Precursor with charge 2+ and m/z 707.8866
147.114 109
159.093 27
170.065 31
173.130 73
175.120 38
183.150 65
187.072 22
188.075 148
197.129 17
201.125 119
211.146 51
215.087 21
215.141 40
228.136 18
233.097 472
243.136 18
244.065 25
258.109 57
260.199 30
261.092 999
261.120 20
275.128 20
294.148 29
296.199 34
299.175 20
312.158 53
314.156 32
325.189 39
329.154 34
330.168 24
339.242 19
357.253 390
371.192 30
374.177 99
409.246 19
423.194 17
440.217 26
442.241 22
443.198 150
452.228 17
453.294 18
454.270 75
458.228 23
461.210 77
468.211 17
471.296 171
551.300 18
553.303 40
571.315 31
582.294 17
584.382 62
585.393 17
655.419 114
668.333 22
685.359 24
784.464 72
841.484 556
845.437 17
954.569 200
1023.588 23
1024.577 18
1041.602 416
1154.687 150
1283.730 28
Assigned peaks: y1 +K = 147.114 | y2 +I = 260.199 | y3 +P = 357.253 | y4 +N = 471.296 | y5 +L = 584.382 | y6 +A = 655.419 | y7 +E = 784.464 | y8 +G = 841.484 | y9 +L = 954.569 | y10 +S = 1041.602 | y11 +I = 1154.687 | y12 +E = 1283.730 | b2 +ME = 261.092 | b3 +I = 374.177 | b4 +S = 461.210 | y3-H2O = 339.242 | y4-NH3 = 454.270 | y10-H2O = 1023.588 | y10-NH3 = 1024.577 | b4-H2O = 443.198 | a2 = 233.097 | int. IS-CO = 173.130 | int. PI-CO = 183.150 | int. GE = 187.072 | int. IS = 201.125 | int. PI = 211.146 | int. EI-CO = 215.141 | int. LN = 228.136 | int. EI = 243.136 | int. GEA = 258.109 | int. ALN = 299.175 | int. EIS-H2O = 312.158 | int. LNP = 325.189 | int. EIS = 330.168 | int. LGEA = 371.192
Ranked matches:
#1 MEISLGEALNPIK (99%)
Modified residues: none; Elemental formula: C62H107N15O20S; Monoisotopic mass: 1413.7538 Da; Error: +3.5 ppm; Bond coverage: 12 of 12; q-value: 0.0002; Precursor neutral mass: 1413.759 Da

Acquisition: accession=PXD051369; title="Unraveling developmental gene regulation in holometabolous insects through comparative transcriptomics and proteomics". The sample was prepared from Bombyx mori. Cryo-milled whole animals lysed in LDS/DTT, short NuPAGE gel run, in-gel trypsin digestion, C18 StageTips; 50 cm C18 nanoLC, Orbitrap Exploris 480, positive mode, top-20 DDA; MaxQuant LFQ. Sample details: material: whole animal; time: egg, freshly laid (white); stage: egg. The sample was digested using trypsin. Mass spectrometer Orbitrap Exploris 480, fragmentation HCD.